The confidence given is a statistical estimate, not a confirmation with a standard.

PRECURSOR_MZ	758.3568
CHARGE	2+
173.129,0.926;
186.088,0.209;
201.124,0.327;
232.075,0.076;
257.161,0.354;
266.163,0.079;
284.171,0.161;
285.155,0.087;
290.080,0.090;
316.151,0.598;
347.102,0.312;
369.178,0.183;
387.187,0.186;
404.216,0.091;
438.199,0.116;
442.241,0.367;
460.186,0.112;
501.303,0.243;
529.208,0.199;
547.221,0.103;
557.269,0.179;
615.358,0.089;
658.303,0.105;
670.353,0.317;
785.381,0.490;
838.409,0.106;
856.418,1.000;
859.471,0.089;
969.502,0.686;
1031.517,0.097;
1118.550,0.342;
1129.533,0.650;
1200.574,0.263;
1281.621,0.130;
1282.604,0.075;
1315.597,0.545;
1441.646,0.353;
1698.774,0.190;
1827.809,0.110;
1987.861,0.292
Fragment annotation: 284.171: y2 +HK; 442.241: y4 +GT; 557.269: y5 +D; 670.353: y6 +L; 785.381: y7 +D; 856.418: y8 +A; 969.502: y9 +L; 1129.533: y10 +C(+57.02); 1200.574: y11 +A; 1315.597: y12 +D; 658.303: y12++; 201.124: b2 +SI; 316.151: b3 +D; 387.187: b4 +A; 547.221: b5 +C(+57.02); 266.163: y2-H2O; 838.409: y8-H2O; 369.178: b4-H2O; 529.208: b5-H2O; 173.129: a2; 232.075: int AC(+57.02); 347.102: int DAC(+57.02); 460.186: int IDAC(+57.02)
Candidates: {"SIDAC(+57.02)LADLDGTHK": "99%"}
Modified residues: carbamidomethylation on C5; Calculated mass: 1514.7035 Da; Mass error: -2.9 ppm; Intensity explained: 73%; Measured neutral mass: 1514.699 Da; Residues whose order the peaks leave open: S1-I2, G11-T12, H13-K14

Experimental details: Sample source (organism): Sordaria macrospora. Experimental condition: material: mycelium; medium: Sordaria Westergaard's medium with 50 nM biotin and 40 mg/L arginine; time: 4 days growth; treatment: biotin boost 10 µM, 30 min; extract: biotin affinity purification (Strep-Tactin). The peptides come from proteins digested with trypsin. The instrument was Q Exactive HF. Processing: isotope clusters collapsed and converted to charge 1; other peaks left as measured.